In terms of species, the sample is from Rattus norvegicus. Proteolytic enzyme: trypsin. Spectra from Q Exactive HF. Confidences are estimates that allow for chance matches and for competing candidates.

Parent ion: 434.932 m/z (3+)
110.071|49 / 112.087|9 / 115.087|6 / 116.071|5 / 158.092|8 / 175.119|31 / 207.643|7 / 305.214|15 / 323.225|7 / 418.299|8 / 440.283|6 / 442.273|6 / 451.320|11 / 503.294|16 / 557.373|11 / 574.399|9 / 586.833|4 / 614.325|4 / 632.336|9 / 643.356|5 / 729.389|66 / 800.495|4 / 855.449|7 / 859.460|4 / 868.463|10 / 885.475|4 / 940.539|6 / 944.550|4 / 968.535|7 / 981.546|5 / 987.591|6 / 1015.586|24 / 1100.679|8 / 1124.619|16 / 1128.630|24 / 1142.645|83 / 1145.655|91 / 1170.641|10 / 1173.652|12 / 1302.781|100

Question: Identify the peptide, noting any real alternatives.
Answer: (tmtpro)-LRPETNLR (confidence 99%)

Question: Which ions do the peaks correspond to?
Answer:
112.087: immonium R-NH3
158.092: y1-NH3
175.119: y1
305.214: tag ion
418.299: b1
442.273: b5-H2O++
503.294: y4
557.373: b2-NH3
574.399: b2
614.325: y5-H2O
632.336: y5
729.389: y6
800.495: b4
868.463: y7-NH3
987.591: a6
1015.586: b6
1302.781: prec

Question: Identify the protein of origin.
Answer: Metabotropic glutamate receptor 5 (Grm5, P31424), residues 343 to 350.

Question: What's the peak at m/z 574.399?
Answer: The peak at m/z 574.399 belongs to b2, i.e. the first 2 residues (LR), charge 1+.